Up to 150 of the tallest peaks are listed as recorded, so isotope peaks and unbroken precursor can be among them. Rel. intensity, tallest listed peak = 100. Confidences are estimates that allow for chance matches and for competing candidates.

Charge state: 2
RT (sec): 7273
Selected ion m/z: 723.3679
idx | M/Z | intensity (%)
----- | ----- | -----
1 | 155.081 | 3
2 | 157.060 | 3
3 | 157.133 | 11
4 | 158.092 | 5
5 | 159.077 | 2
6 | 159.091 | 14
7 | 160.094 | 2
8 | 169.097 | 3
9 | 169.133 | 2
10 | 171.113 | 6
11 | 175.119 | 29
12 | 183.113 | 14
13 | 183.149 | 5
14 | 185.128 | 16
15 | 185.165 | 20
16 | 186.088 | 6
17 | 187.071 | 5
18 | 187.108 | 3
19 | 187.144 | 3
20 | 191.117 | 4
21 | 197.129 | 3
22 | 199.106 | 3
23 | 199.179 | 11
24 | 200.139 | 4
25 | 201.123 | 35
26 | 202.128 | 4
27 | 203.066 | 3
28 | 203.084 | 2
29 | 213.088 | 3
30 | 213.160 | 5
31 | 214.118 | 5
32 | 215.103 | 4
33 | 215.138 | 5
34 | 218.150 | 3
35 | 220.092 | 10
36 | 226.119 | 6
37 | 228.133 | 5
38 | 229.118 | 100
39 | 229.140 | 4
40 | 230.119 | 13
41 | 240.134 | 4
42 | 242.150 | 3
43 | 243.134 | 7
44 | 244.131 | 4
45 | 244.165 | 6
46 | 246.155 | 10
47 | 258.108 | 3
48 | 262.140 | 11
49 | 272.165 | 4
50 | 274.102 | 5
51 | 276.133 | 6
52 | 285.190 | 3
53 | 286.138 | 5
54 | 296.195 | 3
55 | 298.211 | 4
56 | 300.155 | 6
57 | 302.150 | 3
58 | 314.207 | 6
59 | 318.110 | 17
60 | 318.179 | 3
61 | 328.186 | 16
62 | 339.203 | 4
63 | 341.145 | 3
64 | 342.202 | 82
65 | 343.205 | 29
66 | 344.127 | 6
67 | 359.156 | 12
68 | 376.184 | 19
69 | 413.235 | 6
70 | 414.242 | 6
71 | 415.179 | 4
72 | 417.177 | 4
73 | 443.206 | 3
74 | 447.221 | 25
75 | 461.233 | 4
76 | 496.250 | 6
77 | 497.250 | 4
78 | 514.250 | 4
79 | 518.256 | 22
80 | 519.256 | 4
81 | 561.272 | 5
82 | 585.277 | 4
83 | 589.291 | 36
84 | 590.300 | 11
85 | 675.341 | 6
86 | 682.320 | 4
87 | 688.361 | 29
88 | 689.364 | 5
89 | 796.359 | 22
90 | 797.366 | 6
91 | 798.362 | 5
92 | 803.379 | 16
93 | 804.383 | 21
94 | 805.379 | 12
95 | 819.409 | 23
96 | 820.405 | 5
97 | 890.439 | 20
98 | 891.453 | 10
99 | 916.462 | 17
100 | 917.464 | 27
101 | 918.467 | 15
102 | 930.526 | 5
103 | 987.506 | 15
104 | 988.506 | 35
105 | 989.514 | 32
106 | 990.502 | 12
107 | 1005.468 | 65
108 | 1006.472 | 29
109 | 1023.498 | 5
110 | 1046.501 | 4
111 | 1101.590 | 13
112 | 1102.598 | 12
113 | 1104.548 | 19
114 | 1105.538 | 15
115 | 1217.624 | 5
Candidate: IDLVDAMVAAANDK
Chance of being right: 99%
Next best: n/a
Modifications: none | Explained intensity: 53% | Bond coverage: 11 of 13 | Protein: Dihydroxy-acid dehydratase (ilvD, Q5LN98) | Organism: Ruegeria pomeroyi | Observed mass: 1444.721 Da | Order taken from the database: I1-D2, D13-K14
Identified fragments:
229.12,b2
342.20,b3
1005.47,y10
589.29,y6
201.12,a2
688.36,y7
343.21,b3 isotope
1006.47,y10 isotope
447.22,y4
819.41,y8
518.26,y5
185.17,int LV-CO
890.44,y9
1104.55,y11
376.18,y3
318.11,int DAM
328.19,int DLV
230.12,b2 isotope
359.16,y3-NH3
262.14,y2
314.21,a3
186.09,int AN
171.11,int VA
286.14,int VDA
820.41,y8 isotope
214.12,int AAA
187.07,int DA
213.16,int LV
1217.62,y12
158.09,int AN-CO
689.36,y7 isotope
519.26,y5 isotope
215.10,int VD
202.13,a2 isotope
244.13,y2-H2O
242.15,int VAA
187.11,int VD-CO
203.08,int AM
159.08,int DA-CO

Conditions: Organisms in this study: Alteromonas macleodii and Ruegeria pomeroyi DSS-3. Sample details: strain: DSS-3; material: cells; medium: acetate. Protease used: trypsin. Instrument = Orbitrap Fusion.